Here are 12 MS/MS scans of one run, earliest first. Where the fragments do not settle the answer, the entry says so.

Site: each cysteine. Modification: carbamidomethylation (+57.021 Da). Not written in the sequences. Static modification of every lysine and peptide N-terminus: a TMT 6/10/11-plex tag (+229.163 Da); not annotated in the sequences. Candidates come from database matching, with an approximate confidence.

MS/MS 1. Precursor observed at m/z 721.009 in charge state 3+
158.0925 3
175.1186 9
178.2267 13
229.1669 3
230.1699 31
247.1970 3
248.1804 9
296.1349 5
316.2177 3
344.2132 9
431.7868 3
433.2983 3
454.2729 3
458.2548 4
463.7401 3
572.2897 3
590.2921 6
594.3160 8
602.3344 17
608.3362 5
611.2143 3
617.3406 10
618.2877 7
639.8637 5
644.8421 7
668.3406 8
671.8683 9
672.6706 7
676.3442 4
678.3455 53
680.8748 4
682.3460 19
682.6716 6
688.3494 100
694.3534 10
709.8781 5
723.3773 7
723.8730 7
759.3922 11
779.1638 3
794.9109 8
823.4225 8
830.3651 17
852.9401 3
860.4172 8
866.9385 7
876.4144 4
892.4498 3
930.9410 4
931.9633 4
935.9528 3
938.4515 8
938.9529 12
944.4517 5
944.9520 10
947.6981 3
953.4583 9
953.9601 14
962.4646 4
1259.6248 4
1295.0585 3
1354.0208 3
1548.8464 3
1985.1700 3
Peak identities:
| m/z | ion |
|---|---|
| 175.1186 | y1 +R |
| 344.2132 | b1 +N |
| 458.2548 | b2 +N |
| 618.2877 | b3 +C |
| 830.3651 | b5 +PD |
| 594.3160 | b6 2+ +K |
| 644.8421 | b7 2+ +T |
| 688.3494 | b8 2+ +S |
| 723.8730 | b9 2+ +A |
| 759.3922 | b10 2+ +A |
| 794.9109 | b11 2+ +A |
| 823.4225 | b12 2+ +G |
| 866.9385 | b13 2+ +S |
| 158.0925 | y1-NH3 |
| 876.4144 | y10-H3PO4 |
| 617.3406 | y11-H3PO4 2+ |
| 723.3773 | y13-H3PO4 2+ |
| 860.4172 | y15-H3PO4 2+ |
| 316.2177 | a1 |
| 590.2921 | a3 |
| 230.1699 | whole tag |
Top hit: NNCPDKTSAAAGSSS(ph)R
Confidence in the match: 0.50
Alternatives: NNCPDKTSAAAGSS(ph)SR, probability 0.35; NNCPDKTSAAAGS(ph)SSR, probability 0.15
The site of the modification is ambiguous.

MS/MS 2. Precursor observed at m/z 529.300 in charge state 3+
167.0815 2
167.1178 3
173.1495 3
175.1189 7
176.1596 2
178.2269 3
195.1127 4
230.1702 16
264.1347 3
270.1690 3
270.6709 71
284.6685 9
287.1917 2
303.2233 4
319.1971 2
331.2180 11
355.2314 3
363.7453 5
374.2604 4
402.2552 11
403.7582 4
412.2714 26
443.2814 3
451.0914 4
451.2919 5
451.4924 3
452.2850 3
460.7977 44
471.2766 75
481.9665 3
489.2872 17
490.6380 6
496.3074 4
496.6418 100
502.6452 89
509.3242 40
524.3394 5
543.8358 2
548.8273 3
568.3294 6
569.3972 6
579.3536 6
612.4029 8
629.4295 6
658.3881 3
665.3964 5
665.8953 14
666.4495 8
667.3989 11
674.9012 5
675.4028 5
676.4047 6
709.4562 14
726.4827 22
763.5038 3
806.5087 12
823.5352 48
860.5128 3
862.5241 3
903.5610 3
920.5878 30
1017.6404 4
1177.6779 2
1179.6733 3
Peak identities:
| m/z | ion |
|---|---|
| 175.1189 | y1 +R |
| 629.4295 | y3 +PK |
| 726.4827 | y4 +P |
| 363.7453 | y4 2+ |
| 823.5352 | y5 +P |
| 412.2714 | y5 2+ |
| 920.5878 | y6 +P |
| 460.7977 | y6 2+ |
| 1017.6404 | y7 +P |
| 509.3242 | y7 2+ |
| 331.2180 | b1 +T |
| 402.2552 | b2 +A |
| 612.4029 | y3-NH3 |
| 709.4562 | y4-NH3 |
| 355.2314 | y4-NH3 2+ |
| 806.5087 | y5-NH3 |
| 403.7582 | y5-NH3 2+ |
| 903.5610 | y6-NH3 |
| 452.2850 | y6-NH3 2+ |
| 543.8358 | y8-H3PO4 2+ |
| 579.3536 | y9-H3PO4 2+ |
| 471.2766 | b3-H3PO4 |
| 568.3294 | b4-H3PO4 |
| 303.2233 | a1 |
| 374.2604 | a2 |
| 496.6418 | prec-H3PO4 3+ |
| 167.1178 | internal-PP-CO |
| 195.1127 | internal-PP |
| 230.1702 | whole tag |
Top hit: TAS(ph)PPPPPKR
Confidence in the match: 0.99
Alternatives: none in contention
Backbone bonds with an ion: 8 of 9

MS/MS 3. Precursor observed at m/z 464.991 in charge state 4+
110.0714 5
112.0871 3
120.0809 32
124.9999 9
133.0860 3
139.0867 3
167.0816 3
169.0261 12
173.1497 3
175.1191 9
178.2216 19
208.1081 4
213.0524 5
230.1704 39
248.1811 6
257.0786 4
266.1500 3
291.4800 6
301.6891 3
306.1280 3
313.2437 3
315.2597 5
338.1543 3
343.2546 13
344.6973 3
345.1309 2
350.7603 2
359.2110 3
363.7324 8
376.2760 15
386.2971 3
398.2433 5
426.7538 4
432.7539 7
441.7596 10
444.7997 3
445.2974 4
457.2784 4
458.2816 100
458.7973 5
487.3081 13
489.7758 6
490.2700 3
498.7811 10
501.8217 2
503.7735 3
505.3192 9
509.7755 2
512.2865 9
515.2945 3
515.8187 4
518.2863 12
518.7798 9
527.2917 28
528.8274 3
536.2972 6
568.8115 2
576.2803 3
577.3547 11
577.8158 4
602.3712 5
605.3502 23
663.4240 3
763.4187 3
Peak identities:
| m/z | ion |
|---|---|
| 175.1191 | y1 +R |
| 363.7324 | y4 2+ +GHK |
| 576.2803 | y8 2+ |
| 343.2546 | b1 +L |
| 458.2816 | b2 +D |
| 605.3502 | b3 +F |
| 763.4187 | b5 +TG |
| 398.2433 | y5-H3PO4 2+ |
| 441.7596 | y6-H3PO4 2+ |
| 498.7811 | y7-H3PO4 2+ |
| 527.2917 | y8-H3PO4 2+ |
| 577.8158 | y9-H3PO4 2+ |
| 315.2597 | a1 |
| 577.3547 | a3 |
| 110.0714 | immonium H |
| 112.0871 | immonium R-NH3 |
| 120.0809 | immonium F |
| 230.1704 | whole tag |
Top hit: LDFTGNSS(ph)GHKR
Confidence in the match: 0.90
Alternatives: LDFTGNS(ph)SGHKR, probability 0.10
The site of the modification is ambiguous.
Backbone bonds with an ion: 7 of 11

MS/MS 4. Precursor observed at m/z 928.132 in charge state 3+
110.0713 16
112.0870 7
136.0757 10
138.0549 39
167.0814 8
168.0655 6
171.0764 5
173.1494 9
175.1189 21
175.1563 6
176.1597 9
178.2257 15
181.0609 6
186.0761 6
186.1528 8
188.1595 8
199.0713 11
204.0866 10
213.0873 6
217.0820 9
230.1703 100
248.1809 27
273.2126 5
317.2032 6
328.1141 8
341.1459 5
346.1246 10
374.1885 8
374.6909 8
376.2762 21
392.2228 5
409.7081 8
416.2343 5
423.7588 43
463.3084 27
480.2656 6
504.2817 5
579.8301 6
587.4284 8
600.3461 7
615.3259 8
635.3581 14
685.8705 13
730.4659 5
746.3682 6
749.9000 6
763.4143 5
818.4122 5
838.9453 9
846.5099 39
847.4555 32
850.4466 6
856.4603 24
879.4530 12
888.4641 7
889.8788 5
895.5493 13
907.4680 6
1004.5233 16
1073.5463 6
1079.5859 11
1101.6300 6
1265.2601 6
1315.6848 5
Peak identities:
| m/z | ion |
|---|---|
| 376.2762 | y1 +K |
| 463.3084 | y2 +S |
| 635.3581 | y4 +GD |
| 763.4143 | y5 +Q |
| 850.4466 | y6 +S |
| 907.4680 | y7 +G |
| 1004.5233 | y8 +P |
| 587.4284 | b1 +K |
| 846.5099 | b4 +SGD |
| 423.7588 | b4 2+ |
| 1101.6300 | b7 +PSA |
| 579.8301 | b8 2+ +G |
| 685.8705 | b10 2+ +PD |
| 749.9000 | b12 2+ +AG |
| 1073.5463 | y9-H3PO4 |
| 341.1459 | internal-AGPD |
| 230.1703 | whole tag |
Top hit: KSGDPSAGPDAGLS(ph)PGSQGDSK
Confidence in the match: 0.99
Alternatives: none in contention
Backbone bonds with an ion: 13 of 21

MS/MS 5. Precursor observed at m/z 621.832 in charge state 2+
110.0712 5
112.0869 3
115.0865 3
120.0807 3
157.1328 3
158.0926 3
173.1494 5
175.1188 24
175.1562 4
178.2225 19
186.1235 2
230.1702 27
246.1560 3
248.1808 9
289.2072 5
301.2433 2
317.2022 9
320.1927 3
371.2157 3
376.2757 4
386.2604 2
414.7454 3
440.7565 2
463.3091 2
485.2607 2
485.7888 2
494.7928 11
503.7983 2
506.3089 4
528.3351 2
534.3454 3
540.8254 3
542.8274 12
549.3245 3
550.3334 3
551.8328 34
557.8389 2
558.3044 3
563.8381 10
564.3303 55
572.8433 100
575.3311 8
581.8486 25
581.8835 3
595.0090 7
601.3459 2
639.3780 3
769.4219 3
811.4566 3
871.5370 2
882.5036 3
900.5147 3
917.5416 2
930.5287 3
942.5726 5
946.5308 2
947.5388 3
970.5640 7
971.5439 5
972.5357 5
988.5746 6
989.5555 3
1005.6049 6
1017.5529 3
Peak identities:
| m/z | ion |
|---|---|
| 175.1188 | y1 +R |
| 246.1560 | y2 +A |
| 506.3089 | y4 +FL |
| 317.2022 | b1 +S |
| 158.0926 | y1-NH3 |
| 575.3311 | y5-H3PO4 |
| 414.7454 | y7-H3PO4 2+ |
| 639.3780 | b4-H3PO4 |
| 320.1927 | b4-H3PO4 2+ |
| 970.5640 | b7-H3PO4 |
| 485.7888 | b7-H3PO4 2+ |
| 289.2072 | a1 |
| 386.2604 | a2 |
| 572.8433 | prec-H3PO4 2+ |
| 112.0869 | immonium R-NH3 |
| 120.0807 | immonium F |
| 230.1702 | whole tag |
Top hit: SPRS(ph)FLAR
Confidence in the match: 0.99
Alternatives: none in contention
Backbone bonds with an ion: 4 of 7

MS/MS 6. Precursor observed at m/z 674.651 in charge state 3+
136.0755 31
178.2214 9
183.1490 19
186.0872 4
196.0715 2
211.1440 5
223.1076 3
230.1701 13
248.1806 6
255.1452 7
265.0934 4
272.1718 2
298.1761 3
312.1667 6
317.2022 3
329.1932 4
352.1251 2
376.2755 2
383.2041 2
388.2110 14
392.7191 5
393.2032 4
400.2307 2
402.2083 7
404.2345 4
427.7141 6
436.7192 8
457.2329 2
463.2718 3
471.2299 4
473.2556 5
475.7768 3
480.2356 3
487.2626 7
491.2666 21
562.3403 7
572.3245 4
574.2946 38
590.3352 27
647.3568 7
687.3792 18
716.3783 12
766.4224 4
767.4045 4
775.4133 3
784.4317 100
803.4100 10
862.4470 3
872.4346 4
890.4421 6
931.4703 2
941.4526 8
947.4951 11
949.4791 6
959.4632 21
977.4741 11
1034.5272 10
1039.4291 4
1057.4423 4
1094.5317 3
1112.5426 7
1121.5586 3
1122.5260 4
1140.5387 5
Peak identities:
| m/z | ion |
|---|---|
| 272.1718 | y2 +PR |
| 329.1932 | y3 +G |
| 400.2307 | y4 +A |
| 487.2626 | y5 +S |
| 574.2946 | y6 +S |
| 687.3792 | y7 +I |
| 784.4317 | y8 +P |
| 392.7191 | y8 2+ |
| 947.4951 | y9 +Y |
| 1034.5272 | y10 +S |
| 1121.5586 | y11 +S |
| 317.2022 | b1 +S |
| 404.2345 | b2 +S |
| 491.2666 | b3 +S |
| 590.3352 | b4 +V |
| 647.3568 | b5 +G |
| 255.1452 | y2-NH3 |
| 312.1667 | y3-NH3 |
| 383.2041 | y4-NH3 |
| 766.4224 | y8-H2O |
| 767.4045 | y8-NH3 |
| 473.2556 | b3-H2O |
| 572.3245 | b4-H2O |
| 716.3783 | b6-H3PO4 |
| 803.4100 | b7-H3PO4 |
| 890.4421 | b8-H3PO4 |
| 977.4741 | b9-H3PO4 |
| 1057.4423 | b9-H2O |
| 1140.5387 | b10-H3PO4 |
| 463.2718 | a3 |
| 562.3403 | a4 |
| 183.1490 | internal-PI-CO |
| 211.1440 | internal-PI |
| 298.1761 | internal-PIS |
| 136.0755 | immonium Y |
| 230.1701 | whole tag |
Top hit: SSSVGS(ph)SSSYPISSAGPR
Confidence in the match: 0.75
Alternatives: SSSVGSS(ph)SSYPISSAGPR, probability 0.20
The site of the modification is ambiguous.

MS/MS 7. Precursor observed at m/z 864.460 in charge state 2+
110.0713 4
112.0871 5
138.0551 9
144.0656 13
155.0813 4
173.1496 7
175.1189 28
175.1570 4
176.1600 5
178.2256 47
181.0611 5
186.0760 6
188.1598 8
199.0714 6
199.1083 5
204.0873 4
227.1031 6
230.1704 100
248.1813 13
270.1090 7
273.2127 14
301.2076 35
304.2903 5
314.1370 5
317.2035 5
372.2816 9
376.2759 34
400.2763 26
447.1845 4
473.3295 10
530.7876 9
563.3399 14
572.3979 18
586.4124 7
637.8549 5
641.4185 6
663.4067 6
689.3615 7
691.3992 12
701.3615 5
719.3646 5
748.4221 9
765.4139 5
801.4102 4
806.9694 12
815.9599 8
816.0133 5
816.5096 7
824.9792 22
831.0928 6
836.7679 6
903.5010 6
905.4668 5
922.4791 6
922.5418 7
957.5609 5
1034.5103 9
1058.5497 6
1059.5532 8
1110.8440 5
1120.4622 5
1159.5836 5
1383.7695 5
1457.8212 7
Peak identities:
| m/z | ion |
|---|---|
| 376.2759 | y1 +K |
| 572.3979 | y3 +PV |
| 301.2076 | b1 +A |
| 400.2763 | b2 +V |
| 563.3399 | b3 +Y |
| 691.3992 | b4 +Q |
| 748.4221 | b5 +G |
| 641.4185 | y4-H3PO4 |
| 1058.5497 | b9-H3PO4 |
| 273.2127 | a1 |
| 372.2816 | a2 |
| 663.4067 | a4 |
| 230.1704 | whole tag |
| 1059.5532 | b9-H3PO4 iso1 |
Top hit: AVYQGPGSS(ph)PVK
Confidence in the match: 0.90
Alternatives: AVYQGPGS(ph)SPVK, probability 0.05
The site of the modification is ambiguous.
Backbone bonds with an ion: 7 of 11

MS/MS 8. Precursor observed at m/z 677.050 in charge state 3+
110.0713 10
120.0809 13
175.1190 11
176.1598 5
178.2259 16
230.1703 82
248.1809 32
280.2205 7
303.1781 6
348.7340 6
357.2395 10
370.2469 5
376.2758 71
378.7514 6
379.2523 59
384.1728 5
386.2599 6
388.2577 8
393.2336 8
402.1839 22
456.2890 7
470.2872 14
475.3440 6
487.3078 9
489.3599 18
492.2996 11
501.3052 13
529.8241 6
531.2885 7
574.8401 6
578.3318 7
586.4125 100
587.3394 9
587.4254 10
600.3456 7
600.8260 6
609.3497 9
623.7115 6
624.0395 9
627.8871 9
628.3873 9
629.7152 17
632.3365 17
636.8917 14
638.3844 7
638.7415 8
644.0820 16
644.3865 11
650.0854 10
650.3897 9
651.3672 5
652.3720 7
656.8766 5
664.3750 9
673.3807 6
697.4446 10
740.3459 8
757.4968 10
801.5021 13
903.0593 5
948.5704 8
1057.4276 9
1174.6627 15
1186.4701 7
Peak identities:
| m/z | ion |
|---|---|
| 376.2758 | y1 +K |
| 489.3599 | y2 +L |
| 586.4125 | y3 +P |
| 801.5021 | y5 +SQ |
| 948.5704 | y6 +F |
| 1174.6627 | y8 +PE |
| 587.4254 | b1 +K |
| 697.4446 | y4-NH3 |
| 757.4968 | b3-H3PO4 |
| 379.2523 | b3-H3PO4 2+ |
| 492.2996 | b5-H3PO4 2+ |
| 609.3497 | b7-H3PO4 2+ |
| 673.3807 | b8-H3PO4 2+ |
| 644.3865 | prec-H3PO4 3+ |
| 120.0809 | immonium F |
| 230.1703 | whole tag |
Top hit: KTS(ph)PEFSQPLK
Confidence in the match: 0.95
Alternatives: none in contention
Backbone bonds with an ion: 7 of 10

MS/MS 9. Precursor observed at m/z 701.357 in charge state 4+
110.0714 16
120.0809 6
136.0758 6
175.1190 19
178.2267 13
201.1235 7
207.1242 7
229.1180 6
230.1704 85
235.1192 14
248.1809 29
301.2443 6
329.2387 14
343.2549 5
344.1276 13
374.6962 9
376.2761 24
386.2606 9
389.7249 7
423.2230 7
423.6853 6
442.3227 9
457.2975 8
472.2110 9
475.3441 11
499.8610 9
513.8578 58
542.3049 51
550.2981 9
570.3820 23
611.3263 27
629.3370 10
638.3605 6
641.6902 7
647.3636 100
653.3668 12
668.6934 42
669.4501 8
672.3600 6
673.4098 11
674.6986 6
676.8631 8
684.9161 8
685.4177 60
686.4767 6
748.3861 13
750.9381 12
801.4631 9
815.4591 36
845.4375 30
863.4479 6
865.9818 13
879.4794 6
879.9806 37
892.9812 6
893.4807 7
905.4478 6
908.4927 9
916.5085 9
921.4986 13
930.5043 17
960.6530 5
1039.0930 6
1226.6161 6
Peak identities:
| m/z | ion |
|---|---|
| 175.1190 | y1 +R |
| 542.3049 | y5 |
| 423.6853 | y7 2+ +HS(ph) |
| 472.2110 | y8 2+ +P |
| 329.2387 | b1 +V |
| 442.3227 | b2 +L |
| 570.3820 | b3 +Q |
| 669.4501 | b4 +V |
| 513.8578 | b5 2+ +K |
| 685.4177 | b8 2+ +PMD |
| 750.9381 | b9 2+ +M |
| 815.4591 | b10 2+ +E |
| 879.9806 | b11 2+ +E |
| 930.5043 | b12 2+ +T |
| 611.3263 | y6-H3PO4 |
| 748.3861 | y7-H3PO4 |
| 374.6962 | y7-H3PO4 2+ |
| 845.4375 | y8-H3PO4 |
| 423.2230 | y8-H3PO4 2+ |
| 921.4986 | b12-H2O 2+ |
| 301.2443 | a1 |
| 676.8631 | prec-H3PO4 4+ |
| 207.1242 | internal-PH-CO |
| 235.1192 | internal-PH |
| 344.1276 | internal-PMD |
| 110.0714 | immonium H |
| 230.1704 | whole tag |
Top hit: VLQVKPMDMEETPHS(ph)PQAAR
Confidence in the match: 0.99
Alternatives: none in contention
Backbone bonds with an ion: 13 of 19

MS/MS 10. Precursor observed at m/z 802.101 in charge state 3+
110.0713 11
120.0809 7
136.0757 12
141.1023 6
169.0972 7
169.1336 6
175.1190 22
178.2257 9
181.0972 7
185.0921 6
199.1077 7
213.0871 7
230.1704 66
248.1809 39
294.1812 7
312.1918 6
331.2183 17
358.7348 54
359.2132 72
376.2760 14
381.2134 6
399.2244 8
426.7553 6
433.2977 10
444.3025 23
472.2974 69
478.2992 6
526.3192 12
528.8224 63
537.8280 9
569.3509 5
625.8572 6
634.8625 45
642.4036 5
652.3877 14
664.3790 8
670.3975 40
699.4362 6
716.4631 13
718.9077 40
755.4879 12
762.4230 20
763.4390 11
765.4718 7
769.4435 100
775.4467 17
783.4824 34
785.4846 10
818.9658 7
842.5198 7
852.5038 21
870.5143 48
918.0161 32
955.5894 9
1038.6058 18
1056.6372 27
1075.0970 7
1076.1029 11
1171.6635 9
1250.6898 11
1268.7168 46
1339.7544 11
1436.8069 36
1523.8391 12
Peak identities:
| m/z | ion |
|---|---|
| 175.1190 | y1 +R |
| 716.4631 | y4 +PSK |
| 358.7348 | y4 2+ |
| 359.2132 | b1 +E |
| 472.2974 | b2 +L |
| 569.3509 | b3 +P |
| 670.3975 | b4 +T |
| 783.4824 | b5 +L |
| 870.5143 | b6 +S |
| 1038.6058 | b8 +PA |
| 1250.6898 | b10 +PD |
| 699.4362 | y4-NH3 |
| 785.4846 | y5-H3PO4 |
| 955.5894 | y7-H3PO4 |
| 478.2992 | y7-H3PO4 2+ |
| 1056.6372 | y8-H3PO4 |
| 528.8224 | y8-H3PO4 2+ |
| 1171.6635 | y9-H3PO4 |
| 1268.7168 | y10-H3PO4 |
| 634.8625 | y10-H3PO4 2+ |
| 1339.7544 | y11-H3PO4 |
| 1436.8069 | y12-H3PO4 |
| 718.9077 | y12-H3PO4 2+ |
| 1523.8391 | y13-H3PO4 |
| 762.4230 | y13-H3PO4 2+ |
| 818.9658 | y14-H3PO4 2+ |
| 918.0161 | y16-H3PO4 2+ |
| 652.3877 | b4-H2O |
| 765.4718 | b5-H2O |
| 852.5038 | b6-H2O |
| 331.2183 | a1 |
| 444.3025 | a2 |
| 642.4036 | a4 |
| 755.4879 | a5 |
| 842.5198 | a6 |
| 769.4435 | prec-H3PO4 3+ |
| 141.1023 | internal-PA-CO |
| 169.0972 | internal-PA |
| 181.0972 | internal-PT-H2O |
| 185.0921 | internal-SP |
| 199.1077 | internal-PT |
| 213.0871 | internal-PD |
| 294.1812 | internal-LPT-H2O |
| 312.1918 | internal-LPT |
| 399.2244 | internal-PTLS |
| 230.1704 | whole tag |
Top hit: ELPTLSPAPDTGLS(ph)PSKR
Confidence in the match: 0.99
Alternatives: none in contention
Backbone bonds with an ion: 10 of 17

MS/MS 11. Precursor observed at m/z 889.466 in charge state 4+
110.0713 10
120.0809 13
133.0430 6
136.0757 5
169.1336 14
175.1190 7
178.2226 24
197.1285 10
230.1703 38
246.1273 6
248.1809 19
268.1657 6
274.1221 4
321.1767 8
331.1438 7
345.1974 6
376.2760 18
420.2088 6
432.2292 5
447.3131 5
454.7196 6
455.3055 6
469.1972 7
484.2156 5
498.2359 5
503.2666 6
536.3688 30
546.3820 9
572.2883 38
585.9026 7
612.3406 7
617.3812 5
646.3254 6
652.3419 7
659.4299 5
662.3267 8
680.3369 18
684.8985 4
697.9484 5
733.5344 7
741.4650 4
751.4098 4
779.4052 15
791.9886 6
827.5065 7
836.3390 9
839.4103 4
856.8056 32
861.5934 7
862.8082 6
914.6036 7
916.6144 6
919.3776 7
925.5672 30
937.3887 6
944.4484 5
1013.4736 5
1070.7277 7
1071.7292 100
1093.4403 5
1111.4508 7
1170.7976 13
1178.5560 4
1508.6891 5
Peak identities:
| m/z | ion |
|---|---|
| 376.2760 | y1 +K |
| 733.5344 | y2 +K |
| 861.5934 | y3 +Q |
| 1071.7292 | y5 +PI |
| 536.3688 | y5 2+ |
| 1170.7976 | y6 +V |
| 585.9026 | y6 2+ |
| 697.9484 | y8 2+ +SH |
| 741.4650 | y9 2+ +S |
| 791.9886 | y10 2+ +T |
| 827.5065 | y11 2+ +A |
| 925.5672 | y13 2+ +PV |
| 617.3812 | y13 3+ |
| 345.1974 | b1 +D |
| 432.2292 | b2 +S |
| 503.2666 | b3 +A |
| 572.2883 | b4-H3PO4 |
| 836.3390 | b6-H2O |
| 937.3887 | b7-H2O |
| 944.4484 | b8-H3PO4 |
| 1111.4508 | b9-H2O |
| 1178.5560 | b10-H3PO4 |
| 1508.6891 | b13-H3PO4 |
| 169.1336 | internal-VP-CO |
| 197.1285 | internal-VP |
| 246.1273 | internal-CL-CO |
| 268.1657 | internal-PVA |
| 274.1221 | internal-CL |
| 331.1438 | internal-CLG |
| 110.0713 | immonium H |
| 120.0809 | immonium F |
| 133.0430 | immonium C(cam) |
| 230.1703 | whole tag |
Top hit: DSAS(ph)PSTSSFCLGVPVATSSHVPIQKK
Confidence in the match: 0.98
Alternatives: none in contention
Backbone bonds with an ion: 13 of 26

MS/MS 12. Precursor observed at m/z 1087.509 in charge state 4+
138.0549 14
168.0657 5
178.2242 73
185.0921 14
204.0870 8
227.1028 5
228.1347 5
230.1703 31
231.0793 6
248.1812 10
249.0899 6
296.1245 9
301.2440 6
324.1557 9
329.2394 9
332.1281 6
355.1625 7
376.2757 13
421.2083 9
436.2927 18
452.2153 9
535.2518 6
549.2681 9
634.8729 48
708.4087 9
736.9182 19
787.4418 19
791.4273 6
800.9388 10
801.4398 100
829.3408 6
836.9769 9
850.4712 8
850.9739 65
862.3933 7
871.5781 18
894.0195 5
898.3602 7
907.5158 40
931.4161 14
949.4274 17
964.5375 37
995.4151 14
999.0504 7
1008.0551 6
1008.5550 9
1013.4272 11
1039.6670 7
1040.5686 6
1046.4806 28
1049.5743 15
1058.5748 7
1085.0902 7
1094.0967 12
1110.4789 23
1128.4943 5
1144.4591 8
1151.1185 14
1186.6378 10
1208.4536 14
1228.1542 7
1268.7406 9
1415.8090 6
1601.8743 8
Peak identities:
| m/z | ion |
|---|---|
| 1208.4536 | y10 |
| 329.2394 | b1 +V |
| 871.5781 | b5 |
| 436.2927 | b5 2+ |
| 1039.6670 | b7 +PA |
| 1268.7406 | b10 +GGD |
| 634.8729 | b10 2+ |
| 1415.8090 | b11 +F |
| 708.4087 | b11 2+ |
| 736.9182 | b12 2+ +G |
| 1601.8743 | b13 +E |
| 801.4398 | b13 2+ |
| 850.9739 | b14 2+ +V |
| 907.5158 | b15 2+ +L |
| 964.5375 | b16 2+ +N |
| 1008.0551 | b17 2+ +S |
| 1058.5748 | b18 2+ +T |
| 1094.0967 | b19 2+ +A |
| 1151.1185 | b20 2+ +N |
| 1186.6378 | b21 2+ +A |
| 185.0921 | y2-H3PO4 |
| 1013.4272 | y9-H3PO4 |
| 1110.4789 | y10-H3PO4 |
| 1144.4591 | y10-CH4SO |
| 999.0504 | b17-H2O 2+ |
| 1049.5743 | b18-H2O 2+ |
| 1085.0902 | b19-H2O 2+ |
| 1228.1542 | b22-H2O 2+ |
| 301.2440 | a1 |
| 227.1028 | internal-EP |
| 228.1347 | internal-LN |
| 231.0793 | internal-TM(ox)-H2O |
| 249.0899 | internal-TM(ox) |
| 324.1557 | internal-EPP |
| 355.1625 | internal-PEQ |
| 421.2083 | internal-EPPP |
| 452.2153 | internal-PPEQ |
| 549.2681 | internal-PPPEQ |
| 230.1703 | whole tag |
| 1008.5550 | b17 2+ iso1 |
Top hit: VGGAKPAGGDFGEVLNSTANATSTM(ox)TTEPPPEQM(ox)TES(ph)P
Confidence in the match: 0.80
Alternatives: none in contention

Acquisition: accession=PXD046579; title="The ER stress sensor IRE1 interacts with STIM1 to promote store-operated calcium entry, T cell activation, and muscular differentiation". Sample organism: Mus musculus. Phosphoproteomic comparison of IRE1 knockout mouse embryonic fibroblasts with knockout cells re-expressing HA-tagged IRE1, grown in 25 mM glucose medium. Biological replicates of both genotypes were TMT-labelled, pooled and analysed in a single multiplexed run after phosphopeptide enrichment. The sample: strain: mouse embryonic fibroblasts; material: cells; medium: 25 mM glucose medium; extract: Fe-NTA phosphopeptide enrichment; mixed genotypes: IRE1 knockout and IRE1 knockout with IRE1-HA re-expression. The digesting enzyme was trypsin. The instrument was Orbitrap Fusion Lumos, and the fragmentation method was HCD.